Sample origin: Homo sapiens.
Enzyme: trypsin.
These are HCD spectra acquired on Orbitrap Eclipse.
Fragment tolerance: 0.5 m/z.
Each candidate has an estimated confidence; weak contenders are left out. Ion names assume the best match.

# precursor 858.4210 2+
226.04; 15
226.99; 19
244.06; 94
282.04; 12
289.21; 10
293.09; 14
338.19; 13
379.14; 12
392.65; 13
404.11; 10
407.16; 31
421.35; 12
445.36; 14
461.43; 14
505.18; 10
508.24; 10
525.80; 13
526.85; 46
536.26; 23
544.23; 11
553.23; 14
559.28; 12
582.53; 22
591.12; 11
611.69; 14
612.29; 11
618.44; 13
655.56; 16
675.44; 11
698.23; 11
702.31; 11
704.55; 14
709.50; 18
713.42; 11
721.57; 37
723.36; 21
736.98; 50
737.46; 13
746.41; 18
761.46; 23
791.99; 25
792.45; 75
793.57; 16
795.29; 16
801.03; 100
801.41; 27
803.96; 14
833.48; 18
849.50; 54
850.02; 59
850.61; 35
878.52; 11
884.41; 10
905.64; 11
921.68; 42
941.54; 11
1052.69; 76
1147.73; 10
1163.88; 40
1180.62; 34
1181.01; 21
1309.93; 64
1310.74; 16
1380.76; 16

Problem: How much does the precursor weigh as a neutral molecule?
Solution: Multiplying (m/z − 1.00728) by 2 gives a neutral mass of 1714.827 Da.

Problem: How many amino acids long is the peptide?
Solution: Peptide length = 11 residues.

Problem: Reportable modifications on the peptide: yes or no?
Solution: Yes, it is modified: a TMTpro tag on K9.

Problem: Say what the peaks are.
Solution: y(2) +NR = 289.21; y(3) +K[+304.2071] = 721.57; y(5) +AE = 921.68; y(5)++ = 461.43; y(6) +M = 1052.69; y(6)++ = 526.85; y(7) +Q = 1180.62; y(7)++ = 591.12; y(8) +E = 1309.93; y(8)++ = 655.56; y(9)++ +Y = 736.98; y(10)++ +Q = 801.03; b(2) +DQ = 244.06; b(3) +Y = 407.16; b(4) +E = 536.26; b(6) +QM = 795.29; y(3)-NH3 = 704.55; y(4)-NH3 = 833.48; b(2)-H2O = 226.04; b(2)-NH3 = 226.99; a(3) = 379.14; a(4) = 508.24; parent-H2O++ = 849.50; y(8) M+1 = 1310.74

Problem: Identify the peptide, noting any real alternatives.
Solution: DQYEQMAEK[+304.2071]NR
Est. probability: 0.99
Alternative assignments: none

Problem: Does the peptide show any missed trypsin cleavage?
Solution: It contains 1, located after K9.